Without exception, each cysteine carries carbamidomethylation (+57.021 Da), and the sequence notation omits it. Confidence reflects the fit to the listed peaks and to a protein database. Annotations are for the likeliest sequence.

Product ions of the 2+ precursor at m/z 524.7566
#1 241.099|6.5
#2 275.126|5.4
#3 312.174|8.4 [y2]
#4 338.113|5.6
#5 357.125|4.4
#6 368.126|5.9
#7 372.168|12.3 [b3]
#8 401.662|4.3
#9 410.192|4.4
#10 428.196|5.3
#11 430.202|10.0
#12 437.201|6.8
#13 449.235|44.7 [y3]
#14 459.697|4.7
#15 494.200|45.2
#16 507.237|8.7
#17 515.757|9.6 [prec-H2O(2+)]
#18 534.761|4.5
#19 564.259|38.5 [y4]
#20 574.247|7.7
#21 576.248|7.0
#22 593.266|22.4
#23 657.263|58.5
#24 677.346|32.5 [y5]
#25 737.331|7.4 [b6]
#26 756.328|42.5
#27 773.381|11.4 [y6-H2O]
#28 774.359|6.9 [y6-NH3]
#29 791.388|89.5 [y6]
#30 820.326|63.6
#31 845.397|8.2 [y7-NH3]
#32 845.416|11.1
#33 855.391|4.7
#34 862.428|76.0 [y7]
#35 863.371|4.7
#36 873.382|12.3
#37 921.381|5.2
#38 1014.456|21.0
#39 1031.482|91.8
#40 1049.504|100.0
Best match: WANIDHHR
Match probability: 99%
Calculated mass: 1047.4999 Da
Explained intensity: 38%
Cleavages seen: 6 of 7
Taxon: Akkermansia muciniphila
Peptide ends: one end was not made by the enzyme
Order not shown by the fragments: H7-R8

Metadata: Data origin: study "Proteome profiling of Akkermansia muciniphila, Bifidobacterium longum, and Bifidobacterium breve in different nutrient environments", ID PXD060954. Taxon: Akkermansia muciniphila ATCC BAA-835. Sample conditions: strain: ATCC BAA-835; treatment: monoculture; medium: BHI base medium; material: cell pellet; time: 24 h. Digestion enzyme: trypsin. Analysis was carried out on timsTOF Pro.